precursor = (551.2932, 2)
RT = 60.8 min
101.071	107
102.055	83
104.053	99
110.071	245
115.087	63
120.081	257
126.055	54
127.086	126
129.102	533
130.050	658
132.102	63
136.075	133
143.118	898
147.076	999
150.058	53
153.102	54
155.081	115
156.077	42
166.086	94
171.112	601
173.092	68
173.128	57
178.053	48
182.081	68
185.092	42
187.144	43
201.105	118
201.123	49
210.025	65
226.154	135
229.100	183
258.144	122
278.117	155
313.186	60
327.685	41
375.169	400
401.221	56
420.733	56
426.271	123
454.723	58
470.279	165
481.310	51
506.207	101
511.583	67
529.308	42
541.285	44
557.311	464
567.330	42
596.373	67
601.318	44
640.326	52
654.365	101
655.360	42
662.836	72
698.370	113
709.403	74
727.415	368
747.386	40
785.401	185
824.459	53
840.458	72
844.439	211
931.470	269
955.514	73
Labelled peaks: imm(Q) = 101.071 | imm(M) = 104.053 | y1-NH3 = 130.050 | a2 = 143.118 | y1 = 147.076 | b2-H2O = 153.102 | b2 = 171.112 | SP internal = 185.092 | MP-CO internal = 201.105 | PK internal = 226.154 | MP internal = 229.100 | b3 = 258.144 | y2 = 278.117 | SPK internal = 313.186 | y3 = 375.169 | SPKL internal = 426.271 | PKLM internal = 470.279 | y4 = 506.207 | PKLMP internal = 567.330 | b6 = 596.373 | PKLMPM internal = 698.370 | b7-H2O = 709.403 | b7 = 727.415 | y6 = 747.386 | b8 = 824.459 | y7 = 844.439 | y8 = 931.470 | b9 = 955.514
Shortlist:
- AVSPKLMPMQ | firm, 99%
Modifications: none
Precursor error: -0.3 ppm
Explained intensity: 63%
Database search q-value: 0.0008
Protein: Succinyl-CoA:3-ketoacid coenzyme A transferase 1, mitochondrial (OXCT1, P55809)
Location: 507-516
Order taken from the database: A1-V2, K5-L6

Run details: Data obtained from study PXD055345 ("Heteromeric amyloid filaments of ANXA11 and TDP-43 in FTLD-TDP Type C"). Species: Homo sapiens. Recorded for this sample: material: prefrontal cortex, sarkosyl-insoluble filament extract; clinical group: FTLD-TDP type C; extract: sarkosyl-insoluble, chymotrypsin digest; fraction: 4. Protease: chymotrypsin. Acquisition: HCD on Q Exactive Plus.